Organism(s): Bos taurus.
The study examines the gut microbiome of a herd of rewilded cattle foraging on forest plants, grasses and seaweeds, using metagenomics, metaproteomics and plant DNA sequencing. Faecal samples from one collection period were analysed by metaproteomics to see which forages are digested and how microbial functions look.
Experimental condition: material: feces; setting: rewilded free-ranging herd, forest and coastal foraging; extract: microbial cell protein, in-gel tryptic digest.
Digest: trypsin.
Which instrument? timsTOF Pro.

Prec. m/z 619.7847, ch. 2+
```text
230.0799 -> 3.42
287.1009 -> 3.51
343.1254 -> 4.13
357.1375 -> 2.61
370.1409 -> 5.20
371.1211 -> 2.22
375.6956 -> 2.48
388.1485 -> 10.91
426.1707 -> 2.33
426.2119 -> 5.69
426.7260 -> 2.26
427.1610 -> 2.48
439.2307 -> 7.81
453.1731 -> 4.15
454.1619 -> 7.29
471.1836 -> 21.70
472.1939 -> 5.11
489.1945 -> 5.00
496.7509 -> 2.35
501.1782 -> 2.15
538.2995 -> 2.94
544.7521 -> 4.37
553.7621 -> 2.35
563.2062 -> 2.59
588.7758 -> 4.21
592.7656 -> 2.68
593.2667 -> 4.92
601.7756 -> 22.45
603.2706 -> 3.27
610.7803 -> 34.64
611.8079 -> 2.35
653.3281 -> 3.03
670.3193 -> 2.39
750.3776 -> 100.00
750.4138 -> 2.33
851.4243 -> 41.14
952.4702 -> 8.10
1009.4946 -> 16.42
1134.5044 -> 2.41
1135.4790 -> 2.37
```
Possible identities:
1) NDGTTPDVYTR [almost certain]
Molecular formula: C51H79N15O21
Explained intensity: 75%
Backbone bonds with an ion: 7 of 10
Neutral mass: 1237.555 Da
Assignments: 230.0799 is b2 | 287.1009 is b3 | 370.1409 is b4-H2O | 371.1211 is b4-NH3 | 375.6956 is y6++ | 388.1485 is b4 | 426.2119 is y7++ | 439.2307 is y3 | 471.1836 is b5-H2O | 489.1945 is b5 | 538.2995 is y4 | 553.7621 is y10-H2O++ | 610.7803 is p-H2O++ | 653.3281 is y5 | 750.3776 is y6 | 851.4243 is y7 | 952.4702 is y8 | 1009.4946 is y9